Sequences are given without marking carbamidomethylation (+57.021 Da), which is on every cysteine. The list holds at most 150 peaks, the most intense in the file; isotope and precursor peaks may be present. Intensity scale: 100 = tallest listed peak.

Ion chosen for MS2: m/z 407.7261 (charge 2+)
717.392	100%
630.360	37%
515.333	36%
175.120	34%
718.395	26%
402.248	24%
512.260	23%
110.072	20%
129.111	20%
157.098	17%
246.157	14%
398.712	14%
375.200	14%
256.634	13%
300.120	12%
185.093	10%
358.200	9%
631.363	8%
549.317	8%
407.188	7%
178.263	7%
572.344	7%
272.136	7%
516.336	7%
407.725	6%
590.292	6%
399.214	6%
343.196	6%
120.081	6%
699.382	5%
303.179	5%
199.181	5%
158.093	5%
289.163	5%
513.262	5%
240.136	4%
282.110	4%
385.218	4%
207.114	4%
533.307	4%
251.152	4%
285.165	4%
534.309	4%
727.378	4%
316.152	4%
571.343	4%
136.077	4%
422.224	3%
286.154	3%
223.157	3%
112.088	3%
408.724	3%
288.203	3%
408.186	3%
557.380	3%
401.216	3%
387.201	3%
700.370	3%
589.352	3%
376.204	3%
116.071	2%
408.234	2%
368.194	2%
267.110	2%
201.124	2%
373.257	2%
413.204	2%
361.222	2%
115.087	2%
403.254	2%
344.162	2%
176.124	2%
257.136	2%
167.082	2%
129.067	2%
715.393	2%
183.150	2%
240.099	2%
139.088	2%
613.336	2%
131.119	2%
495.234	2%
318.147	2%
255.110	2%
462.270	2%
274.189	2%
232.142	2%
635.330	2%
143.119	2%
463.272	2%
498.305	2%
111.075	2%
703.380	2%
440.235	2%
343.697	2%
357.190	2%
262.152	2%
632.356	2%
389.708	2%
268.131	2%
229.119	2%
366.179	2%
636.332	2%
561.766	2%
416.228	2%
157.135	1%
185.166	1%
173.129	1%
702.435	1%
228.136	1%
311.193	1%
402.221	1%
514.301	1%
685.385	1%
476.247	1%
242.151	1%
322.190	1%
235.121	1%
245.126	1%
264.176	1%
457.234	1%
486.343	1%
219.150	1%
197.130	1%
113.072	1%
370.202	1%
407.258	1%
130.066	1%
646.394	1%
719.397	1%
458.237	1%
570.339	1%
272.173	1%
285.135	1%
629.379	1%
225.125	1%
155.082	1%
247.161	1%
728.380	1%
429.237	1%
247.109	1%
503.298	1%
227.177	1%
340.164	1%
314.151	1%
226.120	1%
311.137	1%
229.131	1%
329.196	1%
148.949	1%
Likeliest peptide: PSDILNR, probability 0.99
Modifications: none
Theoretical neutral mass: 813.4345 Da
Error: +3.9 ppm
Matched intensity: 50%
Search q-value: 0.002
Source protein: Protein-export membrane protein SecG (secG, Q2K870)
Position in protein: 76-82
Taxon: Rhizobium etli
Labelled peaks: 175.120 = y1 | 289.163 = y2 | 402.248 = y3 | 515.333 = y4 | 630.360 = y5 | 717.392 = y6 | 185.093 = b2 | 300.120 = b3 | 413.204 = b4 | 158.093 = y1-NH3 | 272.136 = y2-NH3 | 385.218 = y3-NH3 | 498.305 = y4-NH3 | 613.336 = y5-NH3 | 699.382 = y6-H2O | 700.370 = y6-NH3 | 167.082 = b2-H2O | 282.110 = b3-H2O | 157.098 = a2 | 407.725 = precursor++ | 199.181 = internal IL-CO | 201.124 = internal DI-CO | 227.177 = internal IL | 228.136 = internal LN | 229.119 = internal DI | 316.152 = internal SDI | 429.237 = internal SDIL | 112.088 = imm R-NH3 | 176.124 = y1 M+1 | 403.254 = y3 M+1 | 516.336 = y4 M+1 | 631.363 = y5 M+1 | 718.395 = y6 M+1 | 719.397 = y6 M+2

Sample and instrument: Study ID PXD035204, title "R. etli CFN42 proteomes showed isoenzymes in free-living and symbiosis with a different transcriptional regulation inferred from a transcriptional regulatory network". This sample is of Rhizobium etli CFN 42 origin. The sample: strain: CFN42; material: bacteroids from root nodules; setting: symbiosis with Phaseolus vulgaris; time: 18 days post-inoculation. Digested with trypsin. MS/MS on LTQ, fragmentation by HCD.